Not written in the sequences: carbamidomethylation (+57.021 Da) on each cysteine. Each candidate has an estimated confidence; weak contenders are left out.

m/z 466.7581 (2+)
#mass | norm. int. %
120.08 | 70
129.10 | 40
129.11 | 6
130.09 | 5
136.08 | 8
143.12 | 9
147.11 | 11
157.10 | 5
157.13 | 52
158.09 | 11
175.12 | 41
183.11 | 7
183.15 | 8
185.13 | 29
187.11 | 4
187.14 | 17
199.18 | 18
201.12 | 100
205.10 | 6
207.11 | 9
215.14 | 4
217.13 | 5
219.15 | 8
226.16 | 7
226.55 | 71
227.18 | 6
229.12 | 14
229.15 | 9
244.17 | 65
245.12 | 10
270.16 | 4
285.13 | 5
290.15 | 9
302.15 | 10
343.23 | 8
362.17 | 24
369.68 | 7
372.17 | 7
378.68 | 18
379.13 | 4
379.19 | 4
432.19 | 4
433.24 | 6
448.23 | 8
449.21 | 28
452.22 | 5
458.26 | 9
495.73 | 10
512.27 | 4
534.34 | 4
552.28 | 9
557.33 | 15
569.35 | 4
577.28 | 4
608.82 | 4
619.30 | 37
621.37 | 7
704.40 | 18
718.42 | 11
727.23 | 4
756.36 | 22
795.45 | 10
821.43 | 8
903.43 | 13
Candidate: DLFVDVPK [0.99]
Precursor error: +0.2 ppm
Bond coverage: 6 of 7
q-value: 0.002
Source protein: Probable glycine dehydrogenase (decarboxylating) subunit 1 (gcvPA, A0ABX5QQR5)
Taxon: Fervidobacterium changbaicum
Precursor neutral mass: 931.502 Da
Termini: one end was not made by the enzyme
Matched peaks:
- 120.08: imm F
- 129.10: y1-H2O
- 130.09: y1-NH3
- 147.11: y1
- 201.12: a2
- 226.16: y2-H2O
- 229.12: b2
- 244.17: y2
- 343.23: y3
- 362.17: internal FVD
- 458.26: y4
- 557.33: y5
- 704.40: y6

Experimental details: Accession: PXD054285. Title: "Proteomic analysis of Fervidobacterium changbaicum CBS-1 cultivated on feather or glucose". Sample species: Fervidobacterium changbaicum. Sample conditions: strain: CBS-1; genome: CP026721. Digested with trypsin. The instrument in this experiment was Orbitrap Exploris 480.